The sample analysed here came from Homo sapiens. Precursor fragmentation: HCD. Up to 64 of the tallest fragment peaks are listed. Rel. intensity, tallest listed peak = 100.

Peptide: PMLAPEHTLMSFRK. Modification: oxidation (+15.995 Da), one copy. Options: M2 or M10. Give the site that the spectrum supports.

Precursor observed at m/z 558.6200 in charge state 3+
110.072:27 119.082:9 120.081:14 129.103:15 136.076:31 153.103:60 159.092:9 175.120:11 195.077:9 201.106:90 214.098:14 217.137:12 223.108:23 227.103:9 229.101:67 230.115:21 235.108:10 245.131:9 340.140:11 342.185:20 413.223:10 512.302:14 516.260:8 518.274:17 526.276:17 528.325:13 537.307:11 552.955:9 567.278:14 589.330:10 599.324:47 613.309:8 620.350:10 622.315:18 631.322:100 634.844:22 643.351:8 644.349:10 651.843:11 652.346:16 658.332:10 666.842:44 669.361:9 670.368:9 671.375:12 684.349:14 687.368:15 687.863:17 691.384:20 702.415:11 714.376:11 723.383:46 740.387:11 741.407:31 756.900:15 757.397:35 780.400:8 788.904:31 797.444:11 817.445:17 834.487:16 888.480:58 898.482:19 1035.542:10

Modified at M10: PMLAPEHTLM(ox)SFRK. Localization to M10 is in line with b2 at 229.101, y10++ at 631.322 and y12++ at 723.383; localization to M2 is not.

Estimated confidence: 99%
Ion assignments:
* 684.349 = y5
* 898.482 = y7
* 1035.542 = y8
* 518.274 = y8++
* 631.322 = y10++
* 666.842 = y11++
* 723.383 = y12++
* 788.904 = y13++
* 229.101 = b2
* 342.185 = b3
* 413.223 = b4
* 129.103 = y1-H2O
* 620.350 = y5-CH4SO
* 834.487 = y7-CH4SO
* 599.324 = y10-CH4SO++
* 622.315 = y10-H2O++
* 634.844 = y11-CH4SO++
* 658.332 = y11-NH3++
* 691.384 = y12-CH4SO++
* 714.376 = y12-H2O++
* 756.900 = y13-CH4SO++
* 201.106 = a2
* 217.137 = ML-CO internal
* 227.103 = PE internal
* 235.108 = SF internal
* 245.131 = ML internal
* 110.072 = imm. H
* 120.081 = imm. F